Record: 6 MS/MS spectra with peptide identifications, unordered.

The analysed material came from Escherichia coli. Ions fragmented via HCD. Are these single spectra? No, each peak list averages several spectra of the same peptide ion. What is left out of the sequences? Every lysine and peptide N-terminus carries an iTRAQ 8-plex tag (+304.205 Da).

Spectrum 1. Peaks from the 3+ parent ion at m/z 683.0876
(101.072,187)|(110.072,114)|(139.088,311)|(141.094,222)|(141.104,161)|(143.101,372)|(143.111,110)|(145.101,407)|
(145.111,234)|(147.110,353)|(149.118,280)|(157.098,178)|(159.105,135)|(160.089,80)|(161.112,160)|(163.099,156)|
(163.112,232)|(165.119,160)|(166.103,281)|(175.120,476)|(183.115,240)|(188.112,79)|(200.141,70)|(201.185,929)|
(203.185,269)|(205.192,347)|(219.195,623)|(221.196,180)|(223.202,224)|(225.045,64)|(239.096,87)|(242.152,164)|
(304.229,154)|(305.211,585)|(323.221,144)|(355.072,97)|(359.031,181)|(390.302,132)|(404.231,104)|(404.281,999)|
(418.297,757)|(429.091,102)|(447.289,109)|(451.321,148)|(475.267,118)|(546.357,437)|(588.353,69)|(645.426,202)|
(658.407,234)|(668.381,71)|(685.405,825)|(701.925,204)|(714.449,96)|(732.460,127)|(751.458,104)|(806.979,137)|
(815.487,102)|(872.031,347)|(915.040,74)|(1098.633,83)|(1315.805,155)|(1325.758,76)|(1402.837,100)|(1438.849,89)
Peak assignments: Imm-Q = 101.072, y(1)+ = 175.120, cleaved tag = 305.211, a(1)+ = 390.302, y(3)+ = 404.231, b(1)+ = 418.297, y(4)+ = 475.267, b(2)+ = 546.357, y(5)+ = 588.353, b(3)+ = 645.426, y(9)++ = 658.407, y(6)-NH3+ = 668.381, y(6)+ = 685.405, y(10)++ = 701.925, b(4)-H2O+ = 714.449, b(4)+ = 732.460, y(11)++ = 751.458, y(12)-NH3++ = 806.979, y(12)++ = 815.487, y(9)+ = 1315.805, y(10)+ = 1402.837
ID: IQVSPTKPLATQR
Estimated probability: 99%
Could also be: none in contention
Mods: only the fixed ones | Elemental formula: C77[13C]14H159N25[15N]2O25 | Order not fixed by the main ion series: P5-K7, T11-Q12

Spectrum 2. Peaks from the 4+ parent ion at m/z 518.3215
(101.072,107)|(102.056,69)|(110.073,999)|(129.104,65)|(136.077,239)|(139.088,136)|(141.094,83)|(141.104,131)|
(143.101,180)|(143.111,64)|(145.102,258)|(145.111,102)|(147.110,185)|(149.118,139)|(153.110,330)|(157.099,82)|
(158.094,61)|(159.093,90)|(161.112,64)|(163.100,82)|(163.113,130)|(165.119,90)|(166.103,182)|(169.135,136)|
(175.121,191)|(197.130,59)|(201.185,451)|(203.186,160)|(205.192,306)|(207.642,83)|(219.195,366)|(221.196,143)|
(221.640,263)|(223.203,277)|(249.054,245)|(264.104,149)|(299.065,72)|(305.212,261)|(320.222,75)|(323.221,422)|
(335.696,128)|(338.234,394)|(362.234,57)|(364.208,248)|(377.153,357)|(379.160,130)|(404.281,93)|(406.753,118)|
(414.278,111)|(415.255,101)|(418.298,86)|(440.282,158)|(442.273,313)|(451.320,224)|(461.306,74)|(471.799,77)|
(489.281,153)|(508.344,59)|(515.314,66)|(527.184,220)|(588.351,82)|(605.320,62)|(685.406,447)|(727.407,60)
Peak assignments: Imm-H = 110.073, y(1)-NH3+ = 158.094, y(1)+ = 175.121, b(1)++ = 221.640, cleaved tag = 305.212, b(3)++ = 335.696, b(4)++ = 364.208, a(1)+ = 414.278, b(1)+ = 442.273, y(5)+ = 489.281, y(6)+ = 588.351, y(7)+ = 685.406, b(4)+ = 727.407
ID: HIDGLLKPVGSLGR
Estimated probability: 99%
Could also be: none in contention
Mods: only the fixed ones | Elemental formula: C79[13C]14H160N26[15N]2O24 | Order not fixed by the main ion series: I2-D3, L5-K7, G10-G13

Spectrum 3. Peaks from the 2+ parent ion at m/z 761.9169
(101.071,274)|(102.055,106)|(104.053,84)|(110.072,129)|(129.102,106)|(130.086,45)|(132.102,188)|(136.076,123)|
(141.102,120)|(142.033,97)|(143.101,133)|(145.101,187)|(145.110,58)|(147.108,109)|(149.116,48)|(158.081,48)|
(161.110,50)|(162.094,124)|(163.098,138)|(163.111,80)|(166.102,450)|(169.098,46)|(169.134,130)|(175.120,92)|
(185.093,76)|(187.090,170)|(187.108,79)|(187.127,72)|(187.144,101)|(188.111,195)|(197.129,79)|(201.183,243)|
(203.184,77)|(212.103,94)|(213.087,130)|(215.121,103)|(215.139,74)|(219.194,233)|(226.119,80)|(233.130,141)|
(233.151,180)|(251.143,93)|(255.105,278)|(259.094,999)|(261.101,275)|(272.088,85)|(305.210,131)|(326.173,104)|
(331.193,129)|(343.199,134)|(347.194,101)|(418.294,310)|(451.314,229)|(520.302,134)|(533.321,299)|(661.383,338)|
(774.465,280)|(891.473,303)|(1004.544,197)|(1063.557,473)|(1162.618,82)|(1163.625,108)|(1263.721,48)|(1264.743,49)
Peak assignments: Imm-Q = 101.071, y(1)+ = 132.102, y(2)-H2O+ = 215.139, y(2)+ = 233.151, cleaved tag = 305.210, y(3)-H2O+ = 343.199, b(1)+ = 418.294, b(2)+ = 533.321, b(3)+ = 661.383, b(4)+ = 774.465, b(7)+ = 1063.557, b(8)+ = 1162.618, b(8)+ M+1 = 1163.625
ID: IDQLSSDVQTL
Estimated probability: 99%
Could also be: none in contention
Mods: only the fixed ones | Elemental formula: C58[13C]7H111N16[15N]O24 | Order not fixed by the main ion series: S5-D7

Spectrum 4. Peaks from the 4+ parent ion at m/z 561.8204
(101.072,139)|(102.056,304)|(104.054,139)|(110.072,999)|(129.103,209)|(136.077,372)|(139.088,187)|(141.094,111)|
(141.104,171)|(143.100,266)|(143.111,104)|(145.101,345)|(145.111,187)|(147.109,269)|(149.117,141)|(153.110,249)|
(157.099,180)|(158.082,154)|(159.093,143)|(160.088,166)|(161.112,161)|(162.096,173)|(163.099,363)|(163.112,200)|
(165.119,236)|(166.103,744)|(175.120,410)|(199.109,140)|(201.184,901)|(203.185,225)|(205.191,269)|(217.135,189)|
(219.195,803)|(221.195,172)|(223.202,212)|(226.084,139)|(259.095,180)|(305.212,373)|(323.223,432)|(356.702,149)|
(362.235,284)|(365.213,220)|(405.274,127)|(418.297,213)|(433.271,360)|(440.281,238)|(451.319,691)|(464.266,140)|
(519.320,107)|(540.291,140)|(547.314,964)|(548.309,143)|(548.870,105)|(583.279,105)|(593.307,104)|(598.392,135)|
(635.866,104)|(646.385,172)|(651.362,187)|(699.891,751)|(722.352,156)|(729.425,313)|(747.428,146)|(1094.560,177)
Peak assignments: Imm-E = 102.056, y(1)+ = 175.120, cleaved tag = 305.212, b(1)+ = 362.235, a(2)+ = 405.274, b(2)+ = 433.271, y(4)+ = 464.266, a(3)+ = 519.320, b(3)+ = 547.314, b(3)+ M+1 = 548.309, y(5)+ = 593.307, b(4)+ = 646.385, y(8)++ = 651.362, y(9)++ = 699.891, y(6)+ = 722.352, b(5)-H2O+ = 729.425, b(5)+ = 747.428
ID: GANVTVPFKEEAFAR
Estimated probability: 99%
Could also be: none in contention
Mods: only the fixed ones | Elemental formula: C88[13C]14H162N26[15N]2O28 | Order not fixed by the main ion series: F8-K9, A12-A14

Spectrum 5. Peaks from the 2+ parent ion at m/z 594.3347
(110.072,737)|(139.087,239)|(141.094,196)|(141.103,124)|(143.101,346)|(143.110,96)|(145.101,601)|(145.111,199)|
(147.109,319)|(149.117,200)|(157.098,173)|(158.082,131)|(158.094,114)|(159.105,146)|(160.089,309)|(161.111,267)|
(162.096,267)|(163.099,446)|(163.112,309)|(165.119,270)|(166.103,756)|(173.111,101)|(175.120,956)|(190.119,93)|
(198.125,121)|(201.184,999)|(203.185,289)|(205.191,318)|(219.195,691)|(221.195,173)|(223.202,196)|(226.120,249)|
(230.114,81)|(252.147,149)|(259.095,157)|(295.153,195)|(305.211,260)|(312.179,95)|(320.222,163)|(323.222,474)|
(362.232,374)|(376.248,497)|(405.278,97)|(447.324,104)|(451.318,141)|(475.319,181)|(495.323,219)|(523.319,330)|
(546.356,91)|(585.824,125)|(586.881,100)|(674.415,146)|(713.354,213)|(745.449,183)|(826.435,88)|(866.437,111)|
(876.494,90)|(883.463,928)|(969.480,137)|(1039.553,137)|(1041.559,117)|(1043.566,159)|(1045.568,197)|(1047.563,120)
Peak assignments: Imm-H = 110.072, y(1)-NH3+ = 158.094, y(1)+ = 175.120, y(2)-NH3+ = 295.153, cleaved tag = 305.211, y(2)+ = 312.179, b(1)+ = 362.232, a(2)+ = 447.324, b(2)+ = 475.319, b(3)+ = 546.356, parent-NH3++ = 585.824, b(4)+ = 674.415, y(6)+ = 713.354, b(5)+ = 745.449, y(7)+ = 826.435, b(6)+ = 876.494
ID: GIAQAMHR
Estimated probability: 99%
Could also be: none in contention
Mods: only the fixed ones | Elemental formula: C43[13C]7H86N17[15N]O13S | Order not fixed by the main ion series: none

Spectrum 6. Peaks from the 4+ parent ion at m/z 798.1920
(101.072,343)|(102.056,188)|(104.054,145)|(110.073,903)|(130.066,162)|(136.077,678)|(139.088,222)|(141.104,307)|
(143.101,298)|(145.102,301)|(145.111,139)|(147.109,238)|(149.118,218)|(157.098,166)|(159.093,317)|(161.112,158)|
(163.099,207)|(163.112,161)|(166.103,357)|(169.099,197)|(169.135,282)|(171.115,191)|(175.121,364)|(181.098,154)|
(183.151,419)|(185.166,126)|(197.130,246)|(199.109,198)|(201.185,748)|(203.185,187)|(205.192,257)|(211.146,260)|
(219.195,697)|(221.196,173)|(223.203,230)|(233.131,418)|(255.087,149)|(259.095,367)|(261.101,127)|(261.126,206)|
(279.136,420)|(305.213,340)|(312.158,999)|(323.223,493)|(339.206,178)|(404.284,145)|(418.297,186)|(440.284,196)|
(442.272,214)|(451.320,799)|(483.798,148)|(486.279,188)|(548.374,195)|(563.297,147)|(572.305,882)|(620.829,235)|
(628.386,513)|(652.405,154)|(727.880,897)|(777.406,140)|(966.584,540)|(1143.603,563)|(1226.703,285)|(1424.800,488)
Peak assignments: Imm-Q = 101.072, Imm-H = 110.073, Imm-Y = 136.077, y(1)+ = 175.121, cleaved tag = 305.213, DPV internal = 312.158, PLQ internal = 339.206, b(1)+ = 442.272, y(9)++ = 483.798, b(6)++ = 486.279, b(8)-H2O++ = 563.297, b(8)++ = 572.305, b(9)++ = 620.829, y(6)+ = 628.386, b(11)++ = 727.880, b(12)++ = 777.406, y(9)+ = 966.584, b(8)+ = 1143.603, y(11)+ = 1226.703, y(13)+ = 1424.800
ID: HTLSLDGDPVDVLVPTPYPLQPGSVIR
Estimated probability: 90%
Could also be: none in contention
Mods: only the fixed ones | Elemental formula: C138[13C]7H233N36[15N]O43 | Order not fixed by the main ion series: T2-D6, G7-D8, V10-D11, L13-V14, P15-T16, P17-Y18, P19-Q21, P22-I26